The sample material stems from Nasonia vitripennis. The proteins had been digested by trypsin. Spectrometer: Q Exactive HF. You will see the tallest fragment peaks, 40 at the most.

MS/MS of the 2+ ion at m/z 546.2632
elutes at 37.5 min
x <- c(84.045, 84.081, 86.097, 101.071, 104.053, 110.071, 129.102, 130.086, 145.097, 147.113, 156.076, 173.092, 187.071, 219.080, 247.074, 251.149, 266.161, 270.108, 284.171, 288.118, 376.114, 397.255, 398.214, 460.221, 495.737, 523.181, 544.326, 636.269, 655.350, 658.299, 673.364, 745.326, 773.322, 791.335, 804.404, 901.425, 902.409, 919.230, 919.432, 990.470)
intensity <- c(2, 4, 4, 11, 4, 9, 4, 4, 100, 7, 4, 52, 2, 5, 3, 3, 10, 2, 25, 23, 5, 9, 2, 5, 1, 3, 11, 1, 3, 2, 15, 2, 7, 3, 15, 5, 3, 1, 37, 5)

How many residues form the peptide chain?
Residues: 9.

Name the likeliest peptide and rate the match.
TADMEFLHK (confident, 99%)

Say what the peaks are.
y1 (147.113), y2 (284.171), y3 (397.255), y4 (544.326), y5 (673.364), y6 (804.404), y7 (919.432), y7++ (460.221), y8 (990.470), y8++ (495.737), b2 (173.092), b3 (288.118), y1-H2O (129.102), y1-NH3 (130.086), y2-H2O (266.161), y5-H2O (655.350), y7-H2O (901.425), y7-NH3 (902.409), b3-H2O (270.108), a2 (145.097), internal-AD (187.071), internal-DM-CO (219.080), internal-DM (247.074), internal-LH (251.149), internal-DME (376.114), internal-DMEF (523.181), E-H2O immonium (84.045), K-NH3 immonium (84.081), L/I immonium (86.097), M immonium (104.053), H immonium (110.071)